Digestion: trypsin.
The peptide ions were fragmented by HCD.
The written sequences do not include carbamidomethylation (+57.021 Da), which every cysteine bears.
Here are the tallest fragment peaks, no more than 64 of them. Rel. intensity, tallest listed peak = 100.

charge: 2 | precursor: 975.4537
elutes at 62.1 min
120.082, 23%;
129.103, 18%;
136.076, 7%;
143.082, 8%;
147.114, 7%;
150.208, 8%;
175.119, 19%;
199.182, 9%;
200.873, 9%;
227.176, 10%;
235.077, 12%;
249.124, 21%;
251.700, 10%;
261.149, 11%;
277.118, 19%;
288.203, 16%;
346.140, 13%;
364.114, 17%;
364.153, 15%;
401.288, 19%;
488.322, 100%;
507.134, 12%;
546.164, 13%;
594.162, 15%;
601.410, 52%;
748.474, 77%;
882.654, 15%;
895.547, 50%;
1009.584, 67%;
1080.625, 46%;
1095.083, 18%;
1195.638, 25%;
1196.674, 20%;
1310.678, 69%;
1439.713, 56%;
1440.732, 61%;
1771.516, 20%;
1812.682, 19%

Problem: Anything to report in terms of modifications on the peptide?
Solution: Yes, this peptide carries oxidation on M4.

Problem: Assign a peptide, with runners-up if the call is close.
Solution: FESM(+15.99)EDDANFFLSLIR, very strong

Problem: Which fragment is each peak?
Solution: 175.119 is y1, 288.203 is y2, 401.288 is y3, 488.322 is y4, 601.410 is y5, 748.474 is y6, 895.547 is y7, 1009.584 is y8, 1080.625 is y9, 1195.638 is y10, 1310.678 is y11, 1439.713 is y12, 277.118 is b2, 364.153 is b3, 346.140 is b3-H2O, 249.124 is a2, 199.182 is int LI-CO, 227.176 is int LI, 235.077 is int SM(+15.99), 120.082 is F immonium

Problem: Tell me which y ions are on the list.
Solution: y1, y2, y3, y4, y5, y6, y7, y8, y9, y10, y11 and y12.